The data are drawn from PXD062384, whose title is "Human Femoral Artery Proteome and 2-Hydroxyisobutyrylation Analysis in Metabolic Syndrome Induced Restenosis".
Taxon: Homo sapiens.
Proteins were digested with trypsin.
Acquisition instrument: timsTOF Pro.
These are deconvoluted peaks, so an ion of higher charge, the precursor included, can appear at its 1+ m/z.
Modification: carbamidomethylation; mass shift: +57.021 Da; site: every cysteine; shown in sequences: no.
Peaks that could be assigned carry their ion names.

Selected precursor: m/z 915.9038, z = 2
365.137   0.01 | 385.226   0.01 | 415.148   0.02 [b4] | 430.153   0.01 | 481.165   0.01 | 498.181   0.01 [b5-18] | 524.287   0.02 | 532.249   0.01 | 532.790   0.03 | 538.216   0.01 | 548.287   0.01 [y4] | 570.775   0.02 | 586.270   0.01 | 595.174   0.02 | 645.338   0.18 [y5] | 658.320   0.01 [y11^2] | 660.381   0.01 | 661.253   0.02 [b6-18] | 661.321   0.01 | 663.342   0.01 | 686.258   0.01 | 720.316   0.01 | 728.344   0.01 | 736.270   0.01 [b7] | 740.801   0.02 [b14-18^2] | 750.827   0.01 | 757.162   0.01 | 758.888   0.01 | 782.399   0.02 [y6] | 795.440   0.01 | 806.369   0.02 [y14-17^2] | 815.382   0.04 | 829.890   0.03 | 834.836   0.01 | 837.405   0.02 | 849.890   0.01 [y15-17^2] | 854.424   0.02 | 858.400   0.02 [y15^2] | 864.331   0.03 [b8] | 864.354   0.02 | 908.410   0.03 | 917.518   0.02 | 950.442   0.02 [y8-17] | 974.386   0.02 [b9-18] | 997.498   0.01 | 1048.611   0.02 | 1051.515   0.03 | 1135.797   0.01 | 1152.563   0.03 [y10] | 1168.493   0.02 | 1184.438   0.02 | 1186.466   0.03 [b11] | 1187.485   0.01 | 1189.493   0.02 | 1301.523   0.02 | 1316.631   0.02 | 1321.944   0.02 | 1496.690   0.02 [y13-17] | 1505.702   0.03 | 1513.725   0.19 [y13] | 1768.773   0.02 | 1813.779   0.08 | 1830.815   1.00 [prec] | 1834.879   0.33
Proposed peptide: DSDPTYGQQGHPNTWK (99%)
Modifications: none | Elemental formula: C79H111N23O28 | Calculated monoisotopic mass: 1829.7969 Da | Explained intensity: 60% | Organism: Homo sapiens | Neutral mass: 1829.793 Da